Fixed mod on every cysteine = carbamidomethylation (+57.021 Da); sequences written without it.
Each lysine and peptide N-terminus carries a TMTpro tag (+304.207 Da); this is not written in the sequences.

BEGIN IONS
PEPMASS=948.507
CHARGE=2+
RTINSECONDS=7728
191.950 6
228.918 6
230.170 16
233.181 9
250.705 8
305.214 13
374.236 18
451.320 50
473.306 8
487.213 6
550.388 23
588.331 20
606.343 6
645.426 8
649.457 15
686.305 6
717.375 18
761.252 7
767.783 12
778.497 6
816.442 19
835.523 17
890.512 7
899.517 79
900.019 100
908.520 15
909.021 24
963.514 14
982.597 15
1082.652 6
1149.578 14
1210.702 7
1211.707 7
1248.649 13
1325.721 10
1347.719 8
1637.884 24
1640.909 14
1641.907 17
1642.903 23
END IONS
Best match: S(ph)VDEVFGEVVK [99%]
Monoisotopic mass: 1894.9938 Da | Explained intensity: 67% | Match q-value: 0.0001 | From protein: UMP-CMP kinase (Cmpk1, Q9DBP5) | Precursor neutral mass: 1894.999 Da | Residues whose order the peaks leave open: S1-V2, E4-V5
Marked peaks: {"y1": 451.320, "y2": 550.388, "y3": 649.457, "y4": 778.497, "y5": 835.523, "y6": 982.597, "y8": 1210.702, "y9": 1325.721, "b3": 686.305, "b2-H3PO4": 473.306, "b3-H3PO4": 588.331, "b4-H3PO4": 717.375, "b5-H3PO4": 816.442, "b6-H3PO4": 963.514, "b8-H3PO4": 1149.578, "b9-H3PO4": 1248.649, "b10-H3PO4": 1347.719, "precursor-H3PO4^2+": 899.517, "tag ion": 305.214, "precursor-H3PO4^2+ M+1": 900.019, "y8 M+1": 1211.707}

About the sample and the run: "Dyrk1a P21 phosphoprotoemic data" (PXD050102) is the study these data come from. Sample source (organism): Mus musculus. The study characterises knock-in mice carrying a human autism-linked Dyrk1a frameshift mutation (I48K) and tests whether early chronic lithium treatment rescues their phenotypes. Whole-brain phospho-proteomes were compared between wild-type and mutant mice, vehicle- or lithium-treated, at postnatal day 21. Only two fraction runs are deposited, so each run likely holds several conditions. Sample details: material: whole brain; time: postnatal day 21; extract: phosphopeptide immunoaffinity enrichment. Enzymatic digestion was performed using trypsin. Instrument and fragmentation method: Orbitrap Fusion, HCD.